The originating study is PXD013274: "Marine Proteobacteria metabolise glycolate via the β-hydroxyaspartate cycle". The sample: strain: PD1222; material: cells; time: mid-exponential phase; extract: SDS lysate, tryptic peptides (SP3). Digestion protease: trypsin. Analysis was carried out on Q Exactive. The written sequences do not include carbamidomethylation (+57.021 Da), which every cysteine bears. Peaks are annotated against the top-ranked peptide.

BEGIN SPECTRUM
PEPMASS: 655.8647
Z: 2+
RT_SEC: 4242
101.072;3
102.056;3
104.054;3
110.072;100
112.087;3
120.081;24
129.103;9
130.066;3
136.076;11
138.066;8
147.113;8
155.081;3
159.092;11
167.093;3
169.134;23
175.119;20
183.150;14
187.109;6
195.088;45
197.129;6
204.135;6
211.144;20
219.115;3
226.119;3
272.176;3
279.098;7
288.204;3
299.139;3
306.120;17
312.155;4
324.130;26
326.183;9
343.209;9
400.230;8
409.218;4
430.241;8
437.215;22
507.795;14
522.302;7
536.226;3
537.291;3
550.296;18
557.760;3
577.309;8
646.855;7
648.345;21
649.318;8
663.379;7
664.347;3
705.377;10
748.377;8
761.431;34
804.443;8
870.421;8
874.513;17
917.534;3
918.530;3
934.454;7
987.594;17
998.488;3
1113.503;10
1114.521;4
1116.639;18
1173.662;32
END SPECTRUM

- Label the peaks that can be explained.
  175.12 is y1; 343.21 is y3; 430.24 is y4; 577.31 is y5; 648.35 is y6; 761.43 is y7; 874.51 is y8; 987.59 is y9; 1116.64 is y10; 1173.66 is y11; 195.09 is b2; 324.13 is b3; 437.22 is b4; 550.30 is b5; 663.38 is b6; 326.18 is y3-NH3; 306.12 is b3-H2O; 167.09 is a2; 409.22 is a4; 522.30 is a5; 646.86 is parent-H2O(2+); 102.06 is imm(E); 110.07 is imm(H); 112.09 is imm(R-NH3); 120.08 is imm(F)

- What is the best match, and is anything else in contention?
    HGELILAFSPAR (99%)

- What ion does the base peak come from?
  The identity of the m/z 110.072 peak is imm(H): the immonium ion of histidine.